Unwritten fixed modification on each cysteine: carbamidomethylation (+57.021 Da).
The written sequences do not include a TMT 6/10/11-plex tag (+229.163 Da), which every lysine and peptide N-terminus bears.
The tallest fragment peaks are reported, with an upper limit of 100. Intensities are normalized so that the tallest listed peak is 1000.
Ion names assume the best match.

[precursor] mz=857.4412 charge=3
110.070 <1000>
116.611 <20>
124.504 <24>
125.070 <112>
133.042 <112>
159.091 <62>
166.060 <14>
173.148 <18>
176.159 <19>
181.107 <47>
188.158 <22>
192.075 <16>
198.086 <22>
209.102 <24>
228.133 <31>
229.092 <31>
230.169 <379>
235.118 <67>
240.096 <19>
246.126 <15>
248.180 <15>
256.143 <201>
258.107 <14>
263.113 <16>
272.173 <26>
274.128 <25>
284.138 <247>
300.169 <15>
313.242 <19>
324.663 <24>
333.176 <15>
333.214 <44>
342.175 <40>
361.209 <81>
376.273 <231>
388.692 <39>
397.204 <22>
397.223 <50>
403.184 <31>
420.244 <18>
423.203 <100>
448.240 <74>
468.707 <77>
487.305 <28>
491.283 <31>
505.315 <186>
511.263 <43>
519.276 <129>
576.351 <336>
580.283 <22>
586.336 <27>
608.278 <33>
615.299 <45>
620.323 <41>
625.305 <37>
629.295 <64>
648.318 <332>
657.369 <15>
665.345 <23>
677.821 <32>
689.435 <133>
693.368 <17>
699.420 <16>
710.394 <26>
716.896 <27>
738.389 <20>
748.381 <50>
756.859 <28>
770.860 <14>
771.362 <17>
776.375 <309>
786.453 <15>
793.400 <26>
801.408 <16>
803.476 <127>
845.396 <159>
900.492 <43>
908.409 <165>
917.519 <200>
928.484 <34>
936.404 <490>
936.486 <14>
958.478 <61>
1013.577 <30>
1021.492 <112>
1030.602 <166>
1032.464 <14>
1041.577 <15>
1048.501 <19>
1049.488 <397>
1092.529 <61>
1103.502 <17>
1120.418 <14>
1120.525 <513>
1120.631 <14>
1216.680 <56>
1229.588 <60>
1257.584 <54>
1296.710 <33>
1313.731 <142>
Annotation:
376.273,y1
505.315,y2
576.351,y3
689.435,y4
803.476,y5
917.519,y6
1030.602,y7
1216.680,y8
1313.731,y9
657.369,y9^2+
361.209,b1
448.240,b2
519.276,b3
648.318,b4
776.375,b5
936.404,b6
1049.488,b7
1120.525,b8
1257.584,b9
629.295,b9^2+
677.821,b10^2+
770.860,b11^2+
487.305,y2-H2O
786.453,y5-NH3
900.492,y6-NH3
1013.577,y7-NH3
1296.710,y9-NH3
716.896,y10-H2O^2+
1032.464,b7-NH3
1103.502,b8-NH3
333.214,a1
420.244,a2
491.283,a3
620.323,a4
748.381,a5
908.409,a6
1021.492,a7
1092.529,a8
1229.588,a9
181.107,internal AH-CO
209.102,internal AH
228.133,internal LN
229.092,internal NN
235.118,internal HP
240.096,internal EQ-H2O
256.143,internal PW-CO
258.107,internal EQ
272.173,internal WL-CO
284.138,internal PW
300.169,internal WL
342.175,internal LNN
397.223,internal PWL
511.263,internal PWLN
625.305,internal PWLNN
738.389,internal PWLNNL
110.070,immonium H
133.042,immonium C(cam)
159.091,immonium W
230.169,intact tag
771.362,b11^2+ 13C
Peptide candidates:
1. MSAEQCLAHPWLNNLAEK (0.99)
Calculated mass: 2569.3187 Da
Mass error: -6.6 ppm
Matched intensity: 85%

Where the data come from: The digestion used trypsin. Fragmentation by HCD.